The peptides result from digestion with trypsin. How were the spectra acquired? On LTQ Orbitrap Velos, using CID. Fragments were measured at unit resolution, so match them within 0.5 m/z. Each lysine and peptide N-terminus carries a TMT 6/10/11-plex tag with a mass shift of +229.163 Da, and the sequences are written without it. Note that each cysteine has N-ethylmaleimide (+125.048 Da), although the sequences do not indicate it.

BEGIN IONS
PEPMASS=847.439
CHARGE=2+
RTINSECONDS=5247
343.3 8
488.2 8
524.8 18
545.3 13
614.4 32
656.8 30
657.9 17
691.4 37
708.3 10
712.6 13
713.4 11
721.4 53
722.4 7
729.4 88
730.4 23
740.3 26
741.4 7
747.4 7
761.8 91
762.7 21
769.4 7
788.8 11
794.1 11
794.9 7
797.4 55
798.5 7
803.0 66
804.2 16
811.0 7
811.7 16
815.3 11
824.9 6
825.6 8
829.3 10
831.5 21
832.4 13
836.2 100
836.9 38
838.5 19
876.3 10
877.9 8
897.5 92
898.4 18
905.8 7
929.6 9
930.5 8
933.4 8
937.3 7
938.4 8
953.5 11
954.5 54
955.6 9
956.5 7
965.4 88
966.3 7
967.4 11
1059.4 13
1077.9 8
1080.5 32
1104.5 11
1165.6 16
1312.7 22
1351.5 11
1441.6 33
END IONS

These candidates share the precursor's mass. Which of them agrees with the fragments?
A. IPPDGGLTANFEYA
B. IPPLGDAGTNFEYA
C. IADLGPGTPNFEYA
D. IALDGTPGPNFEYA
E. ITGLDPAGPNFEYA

E, peptide ITGLDPAGPNFEYA. Tally of matched b and y ions: 6 for A, 5 for B, 8 for C, 9 for D and 13 for E.

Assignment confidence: 99%
Explained peaks: 740.3 y_6+ | 797.4 y_7+ | 965.4 y_9+ | 1080.5 y_10+ | 1351.5 y_13+ | 343.3 b_1+ | 614.4 b_4+ | 729.4 b_5+ | 897.5 b_7+ | 954.5 b_8+ | 1165.6 b_10+ | 1312.7 b_11+ | 1441.6 b_12+ | 838.5 parent-H2O++ | 730.4 b_5+ iso1 | 741.4 y_6+ iso1 | 898.4 b_7+ iso1 | 955.6 b_8+ iso1 | 966.3 y_9+ iso1